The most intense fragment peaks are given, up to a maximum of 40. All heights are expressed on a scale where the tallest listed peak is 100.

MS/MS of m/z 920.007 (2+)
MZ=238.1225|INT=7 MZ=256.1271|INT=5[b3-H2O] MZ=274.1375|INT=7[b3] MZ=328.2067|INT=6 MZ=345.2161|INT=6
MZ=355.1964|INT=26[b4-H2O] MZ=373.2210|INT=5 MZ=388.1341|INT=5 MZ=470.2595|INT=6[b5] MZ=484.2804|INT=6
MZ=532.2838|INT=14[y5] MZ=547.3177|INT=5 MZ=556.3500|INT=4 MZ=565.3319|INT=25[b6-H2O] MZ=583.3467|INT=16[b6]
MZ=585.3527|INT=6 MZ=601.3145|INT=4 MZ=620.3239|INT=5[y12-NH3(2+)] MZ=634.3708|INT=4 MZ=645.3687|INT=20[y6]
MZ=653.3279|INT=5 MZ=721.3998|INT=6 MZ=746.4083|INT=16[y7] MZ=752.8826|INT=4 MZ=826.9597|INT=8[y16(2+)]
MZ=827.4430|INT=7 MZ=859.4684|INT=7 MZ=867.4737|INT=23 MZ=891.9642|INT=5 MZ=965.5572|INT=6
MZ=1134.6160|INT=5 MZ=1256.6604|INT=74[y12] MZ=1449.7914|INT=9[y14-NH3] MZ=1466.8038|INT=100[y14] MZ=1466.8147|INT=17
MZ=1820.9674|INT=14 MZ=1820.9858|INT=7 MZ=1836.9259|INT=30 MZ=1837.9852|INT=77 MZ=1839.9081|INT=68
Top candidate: VSSVPLPAENVTITAGQR (90%)
Modified residues: none; Monoisotopic mass: 1837.9898 Da; Intensity explained: 49%; Bonds covered: 8 of 17; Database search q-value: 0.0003; Observed mass: 1837.999 Da; Cleavage: one end was not made by the enzyme

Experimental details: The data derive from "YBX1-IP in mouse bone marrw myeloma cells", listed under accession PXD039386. Sample: Mus musculus. The sample: material: bone marrow myeloma cells; treatment: immunoprecipitation with anti-YBX1 antibody; extract: YBX1 immunoprecipitate, in-gel trypsin digest. The peptides come from proteins digested with trypsin. Instrument and fragmentation method: Q Exactive HF, CID.